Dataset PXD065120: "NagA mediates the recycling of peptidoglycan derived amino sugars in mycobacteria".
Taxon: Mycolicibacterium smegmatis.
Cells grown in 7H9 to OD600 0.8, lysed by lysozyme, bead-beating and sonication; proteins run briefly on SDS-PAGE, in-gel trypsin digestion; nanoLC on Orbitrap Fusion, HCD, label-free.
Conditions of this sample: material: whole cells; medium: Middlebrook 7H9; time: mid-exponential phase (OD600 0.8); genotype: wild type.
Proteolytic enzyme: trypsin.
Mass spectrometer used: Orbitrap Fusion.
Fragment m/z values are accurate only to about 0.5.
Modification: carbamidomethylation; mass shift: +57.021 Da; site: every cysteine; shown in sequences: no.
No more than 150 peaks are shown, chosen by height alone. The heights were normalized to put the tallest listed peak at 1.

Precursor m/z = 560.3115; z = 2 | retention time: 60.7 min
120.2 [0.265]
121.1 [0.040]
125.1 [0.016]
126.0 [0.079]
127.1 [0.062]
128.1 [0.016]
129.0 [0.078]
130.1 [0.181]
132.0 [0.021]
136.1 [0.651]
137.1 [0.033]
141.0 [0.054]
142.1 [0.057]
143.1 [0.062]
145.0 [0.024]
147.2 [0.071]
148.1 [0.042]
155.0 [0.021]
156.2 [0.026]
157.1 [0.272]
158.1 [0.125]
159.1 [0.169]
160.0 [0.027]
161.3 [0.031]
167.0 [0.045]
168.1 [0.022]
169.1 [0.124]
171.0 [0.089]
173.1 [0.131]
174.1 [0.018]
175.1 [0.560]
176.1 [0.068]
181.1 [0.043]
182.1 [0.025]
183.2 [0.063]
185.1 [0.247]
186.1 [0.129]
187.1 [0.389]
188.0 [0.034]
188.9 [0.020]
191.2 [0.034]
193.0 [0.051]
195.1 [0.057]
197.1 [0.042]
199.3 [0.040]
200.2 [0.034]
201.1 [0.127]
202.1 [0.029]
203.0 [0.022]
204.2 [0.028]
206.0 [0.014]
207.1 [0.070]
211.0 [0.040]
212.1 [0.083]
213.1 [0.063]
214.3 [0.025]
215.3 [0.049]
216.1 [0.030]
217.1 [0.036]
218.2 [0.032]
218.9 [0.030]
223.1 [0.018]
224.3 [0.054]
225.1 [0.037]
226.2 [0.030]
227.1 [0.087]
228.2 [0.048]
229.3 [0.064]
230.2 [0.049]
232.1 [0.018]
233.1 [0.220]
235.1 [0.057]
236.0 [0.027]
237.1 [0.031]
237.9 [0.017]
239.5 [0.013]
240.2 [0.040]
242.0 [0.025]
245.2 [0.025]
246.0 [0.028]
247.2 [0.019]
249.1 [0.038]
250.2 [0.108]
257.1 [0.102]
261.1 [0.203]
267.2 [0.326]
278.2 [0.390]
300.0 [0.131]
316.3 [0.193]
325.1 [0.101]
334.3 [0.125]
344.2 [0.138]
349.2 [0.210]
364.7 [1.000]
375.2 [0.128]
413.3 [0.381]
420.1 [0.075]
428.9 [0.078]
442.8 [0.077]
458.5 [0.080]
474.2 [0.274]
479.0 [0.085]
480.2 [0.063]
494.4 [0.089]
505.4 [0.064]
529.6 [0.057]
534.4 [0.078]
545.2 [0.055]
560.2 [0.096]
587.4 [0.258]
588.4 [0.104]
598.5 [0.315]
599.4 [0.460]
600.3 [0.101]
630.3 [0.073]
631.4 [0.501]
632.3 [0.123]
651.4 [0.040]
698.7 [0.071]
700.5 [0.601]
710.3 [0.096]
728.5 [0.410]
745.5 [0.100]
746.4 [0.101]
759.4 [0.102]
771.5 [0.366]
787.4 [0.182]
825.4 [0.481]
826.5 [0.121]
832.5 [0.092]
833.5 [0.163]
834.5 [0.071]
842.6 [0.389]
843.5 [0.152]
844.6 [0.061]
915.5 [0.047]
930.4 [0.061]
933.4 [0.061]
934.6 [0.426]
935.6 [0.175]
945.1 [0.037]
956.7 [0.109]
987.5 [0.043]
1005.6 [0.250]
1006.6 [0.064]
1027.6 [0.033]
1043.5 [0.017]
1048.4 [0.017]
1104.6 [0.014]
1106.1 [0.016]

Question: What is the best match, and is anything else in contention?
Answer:
1. YNAALLLADR (0.99)

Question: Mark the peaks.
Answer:
157.1 → y1-H2O
175.1 → y1
250.2 → a2
261.1 → b2-NH3
278.2 → b2
344.2 → y3-NH3
349.2 → b3
420.1 → b4
474.2 → y4
479.0 → y9^2
587.4 → y5
588.4 → y5 isotope
700.5 → y6
759.4 → b7
771.5 → y7
842.6 → y8
843.5 → y8 isotope
956.7 → y9

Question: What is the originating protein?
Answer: Aldehyde Dehydrogenase (MSMEI_6692, I7FVX0), residues 117 to 126.

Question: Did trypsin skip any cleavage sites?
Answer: None present.

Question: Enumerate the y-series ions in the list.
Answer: y1, y4, y5, y6, y7, y8 and y9.